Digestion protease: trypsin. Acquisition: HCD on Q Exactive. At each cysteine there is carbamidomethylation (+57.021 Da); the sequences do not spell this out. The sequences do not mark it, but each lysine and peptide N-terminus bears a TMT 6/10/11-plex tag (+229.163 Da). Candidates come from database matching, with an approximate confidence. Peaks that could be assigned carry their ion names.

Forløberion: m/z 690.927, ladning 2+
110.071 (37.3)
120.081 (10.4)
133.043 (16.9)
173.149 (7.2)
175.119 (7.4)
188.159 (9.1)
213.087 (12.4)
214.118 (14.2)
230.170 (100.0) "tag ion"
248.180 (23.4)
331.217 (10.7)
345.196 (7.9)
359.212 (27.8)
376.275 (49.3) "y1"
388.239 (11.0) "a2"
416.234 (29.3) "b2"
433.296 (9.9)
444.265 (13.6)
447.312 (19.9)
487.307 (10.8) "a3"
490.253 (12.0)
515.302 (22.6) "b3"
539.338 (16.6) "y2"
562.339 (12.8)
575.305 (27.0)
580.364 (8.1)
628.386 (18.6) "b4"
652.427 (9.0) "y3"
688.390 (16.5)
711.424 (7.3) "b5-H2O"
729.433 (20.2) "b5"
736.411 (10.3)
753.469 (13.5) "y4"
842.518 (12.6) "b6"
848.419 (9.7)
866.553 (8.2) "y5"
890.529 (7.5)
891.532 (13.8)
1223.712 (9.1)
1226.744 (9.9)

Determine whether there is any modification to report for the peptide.
None to report.

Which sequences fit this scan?
GEVLTLYK [very high, 99%]

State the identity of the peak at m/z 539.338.
The ion y2 gives the peak at m/z 539.338; it corresponds to the last 2 residues (YK), charge 1+.